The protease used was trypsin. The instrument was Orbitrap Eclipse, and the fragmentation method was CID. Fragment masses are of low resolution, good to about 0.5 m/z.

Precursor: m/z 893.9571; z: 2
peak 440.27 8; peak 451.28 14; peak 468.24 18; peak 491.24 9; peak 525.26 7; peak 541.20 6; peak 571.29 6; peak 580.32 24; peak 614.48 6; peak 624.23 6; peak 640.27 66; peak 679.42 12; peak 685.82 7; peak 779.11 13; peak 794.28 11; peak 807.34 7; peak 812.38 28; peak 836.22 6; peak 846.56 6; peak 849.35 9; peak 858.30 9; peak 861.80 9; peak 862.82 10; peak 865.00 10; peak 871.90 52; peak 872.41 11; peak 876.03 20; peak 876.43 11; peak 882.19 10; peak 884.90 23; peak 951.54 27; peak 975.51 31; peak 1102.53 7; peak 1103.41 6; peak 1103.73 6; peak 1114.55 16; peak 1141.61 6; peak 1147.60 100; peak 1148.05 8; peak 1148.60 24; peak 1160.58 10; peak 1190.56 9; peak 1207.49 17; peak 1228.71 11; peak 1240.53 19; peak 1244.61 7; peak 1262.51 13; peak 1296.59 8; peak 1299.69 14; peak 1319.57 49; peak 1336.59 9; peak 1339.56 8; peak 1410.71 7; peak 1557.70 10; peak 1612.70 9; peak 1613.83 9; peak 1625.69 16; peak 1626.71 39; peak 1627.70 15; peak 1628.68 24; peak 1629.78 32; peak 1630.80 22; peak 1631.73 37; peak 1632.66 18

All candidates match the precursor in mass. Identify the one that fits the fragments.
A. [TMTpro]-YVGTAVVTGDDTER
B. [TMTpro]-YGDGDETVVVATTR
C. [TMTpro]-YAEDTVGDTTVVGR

Which one? B, [TMTpro]-YGDGDETVVVATTR.

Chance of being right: 99%
Matched peaks:
y8+	846.56
y9+	975.51
y11+	1147.60
y12+	1262.51
y13+	1319.57
b1+	468.24
b2+	525.26
b3+	640.27
b5+	812.38
b8+	1141.61
b9+	1240.53
b10+	1339.56
b11+	1410.71
b13+	1612.70
y12-H2O+	1244.61
b4-H2O+	679.42
b5-H2O+	794.28
a1+	440.27
parent-H2O++	884.90
b13+ M+1	1613.83